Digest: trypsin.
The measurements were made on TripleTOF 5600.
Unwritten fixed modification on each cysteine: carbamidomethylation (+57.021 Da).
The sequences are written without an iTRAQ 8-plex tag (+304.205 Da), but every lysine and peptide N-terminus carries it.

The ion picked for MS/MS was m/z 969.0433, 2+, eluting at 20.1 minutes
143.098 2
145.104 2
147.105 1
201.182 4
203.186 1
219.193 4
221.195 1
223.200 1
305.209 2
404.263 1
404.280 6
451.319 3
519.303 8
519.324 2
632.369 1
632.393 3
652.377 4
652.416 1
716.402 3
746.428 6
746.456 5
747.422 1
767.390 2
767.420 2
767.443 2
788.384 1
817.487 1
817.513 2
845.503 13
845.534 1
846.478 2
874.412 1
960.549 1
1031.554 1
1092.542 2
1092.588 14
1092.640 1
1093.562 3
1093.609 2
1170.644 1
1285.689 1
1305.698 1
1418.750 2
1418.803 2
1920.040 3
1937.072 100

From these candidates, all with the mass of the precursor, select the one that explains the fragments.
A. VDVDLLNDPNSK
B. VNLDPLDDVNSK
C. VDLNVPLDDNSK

Answer: C, VDLNVPLDDNSK. For the b and y ions, the match counts are 7 for A, 5 for B and 12 for C.

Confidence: confident, 99%
What each peak is: 1937.07 [parent] | 1092.59 [y(7)] | 845.50 [b(5)] | 519.30 [b(2)] | 404.28 [b(1)] | 746.43 [b(4)] | 451.32 [y(1)] | 632.39 [b(3)] | 817.51 [a(5)] | 767.42 [y(4)] | 1418.80 [y(10)] | 1305.70 [y(9)] | 1170.64 [b(8)] | 1285.69 [b(9)] | 960.55 [parent-NH3++]